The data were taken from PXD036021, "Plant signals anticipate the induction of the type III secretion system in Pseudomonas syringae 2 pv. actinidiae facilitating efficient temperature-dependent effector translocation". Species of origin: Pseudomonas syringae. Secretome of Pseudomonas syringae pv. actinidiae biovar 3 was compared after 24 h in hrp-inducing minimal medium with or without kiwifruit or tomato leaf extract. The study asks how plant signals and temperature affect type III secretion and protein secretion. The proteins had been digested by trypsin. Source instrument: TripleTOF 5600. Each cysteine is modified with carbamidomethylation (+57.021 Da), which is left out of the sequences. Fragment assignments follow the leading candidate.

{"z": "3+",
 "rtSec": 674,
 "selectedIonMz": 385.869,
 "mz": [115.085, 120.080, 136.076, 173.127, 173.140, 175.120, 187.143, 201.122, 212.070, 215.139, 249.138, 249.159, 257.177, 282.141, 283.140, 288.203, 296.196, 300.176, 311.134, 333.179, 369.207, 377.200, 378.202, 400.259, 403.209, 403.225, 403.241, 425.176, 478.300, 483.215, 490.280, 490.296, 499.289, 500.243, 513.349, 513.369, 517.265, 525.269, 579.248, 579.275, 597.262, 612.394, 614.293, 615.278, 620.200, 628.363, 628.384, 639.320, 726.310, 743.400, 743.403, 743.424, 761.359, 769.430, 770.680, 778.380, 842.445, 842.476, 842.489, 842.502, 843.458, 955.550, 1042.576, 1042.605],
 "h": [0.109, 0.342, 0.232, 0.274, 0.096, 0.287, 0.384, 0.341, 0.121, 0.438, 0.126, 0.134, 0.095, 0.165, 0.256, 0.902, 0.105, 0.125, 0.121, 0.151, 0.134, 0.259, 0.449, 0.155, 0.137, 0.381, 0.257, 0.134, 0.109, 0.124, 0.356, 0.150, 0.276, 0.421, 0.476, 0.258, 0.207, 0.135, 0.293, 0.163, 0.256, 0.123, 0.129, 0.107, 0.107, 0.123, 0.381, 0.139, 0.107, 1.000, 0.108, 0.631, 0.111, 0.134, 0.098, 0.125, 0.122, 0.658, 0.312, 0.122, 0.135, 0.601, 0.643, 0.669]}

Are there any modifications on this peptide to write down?
Nope.

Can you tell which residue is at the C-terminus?
Arginine, R.

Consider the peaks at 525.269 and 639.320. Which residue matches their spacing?
It works out to 114.051, which fits asparagine (N) (residue mass 114.043).

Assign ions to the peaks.
288.203 y2
378.202 b3
215.139 b2
500.243 y4-17
187.143 a2
403.225 y3
120.080 Imm-F
175.120 y1
136.076 Imm-Y
517.265 y4
639.320 b5
525.269 b4
614.293 y5-17
778.380 y6
761.359 y6-17

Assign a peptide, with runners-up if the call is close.
TLYFNNDLR, probability 0.90

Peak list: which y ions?
y1, y2, y3, y4 and y6.

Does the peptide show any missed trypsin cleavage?
No missed cleavages.